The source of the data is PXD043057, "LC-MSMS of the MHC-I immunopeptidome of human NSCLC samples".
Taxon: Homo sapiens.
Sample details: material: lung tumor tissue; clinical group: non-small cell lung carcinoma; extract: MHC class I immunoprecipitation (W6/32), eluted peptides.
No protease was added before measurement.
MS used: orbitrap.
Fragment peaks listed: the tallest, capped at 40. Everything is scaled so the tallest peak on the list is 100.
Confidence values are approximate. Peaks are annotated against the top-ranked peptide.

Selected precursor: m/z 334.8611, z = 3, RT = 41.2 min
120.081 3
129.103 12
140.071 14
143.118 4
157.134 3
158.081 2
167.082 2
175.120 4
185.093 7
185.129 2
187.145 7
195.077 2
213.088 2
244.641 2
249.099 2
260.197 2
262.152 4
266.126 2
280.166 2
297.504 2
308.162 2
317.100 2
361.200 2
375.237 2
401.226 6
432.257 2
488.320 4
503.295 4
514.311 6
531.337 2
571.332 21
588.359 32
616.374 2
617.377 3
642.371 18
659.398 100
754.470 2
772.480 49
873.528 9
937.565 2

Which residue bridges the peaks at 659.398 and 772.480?
The gap equals 113.082 and corresponds to leucine or isoleucine (L/I), which has a residue mass of 113.084.

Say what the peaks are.
y1 175.120; y2 262.152; y4 531.337; y5 588.359; y6 659.398; y7 772.480; y8 873.528; y3-NH3 401.226; y4-NH3 514.311; y5-NH3 571.332; y6-NH3 642.371; y7-H2O 754.470; b2-H2O 213.088; internal-LA-CO 157.134; internal-LA 185.129

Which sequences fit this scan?
* ETLAGLRSR, probability 99%